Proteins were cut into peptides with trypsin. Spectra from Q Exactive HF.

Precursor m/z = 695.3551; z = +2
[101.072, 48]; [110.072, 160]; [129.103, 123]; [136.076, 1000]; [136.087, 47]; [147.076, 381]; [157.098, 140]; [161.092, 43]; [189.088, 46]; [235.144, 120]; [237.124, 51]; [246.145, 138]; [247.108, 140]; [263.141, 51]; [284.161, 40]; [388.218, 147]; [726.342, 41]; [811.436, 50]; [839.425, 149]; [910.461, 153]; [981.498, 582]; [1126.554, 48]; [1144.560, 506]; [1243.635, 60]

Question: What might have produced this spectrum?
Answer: STLTGEHLAAYVGA [99%]

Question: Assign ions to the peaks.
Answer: 147.076 is y2, 246.145 is y3, 189.088 is b2, 726.342 is b7, 839.425 is b8, 910.461 is b9, 981.498 is b10, 1144.560 is b11, 1243.635 is b12, 284.161 is b3-H2O, 1126.554 is b11-H2O, 161.092 is a2, 811.436 is a8, 129.103 is internal-VG-CO, 157.098 is internal-VG, 235.144 is internal-YV-CO, 263.141 is internal-YV, 110.072 is immonium H, 136.076 is immonium Y

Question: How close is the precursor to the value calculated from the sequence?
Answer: Theoretical m/z 695.3541; mass error +1.5 ppm.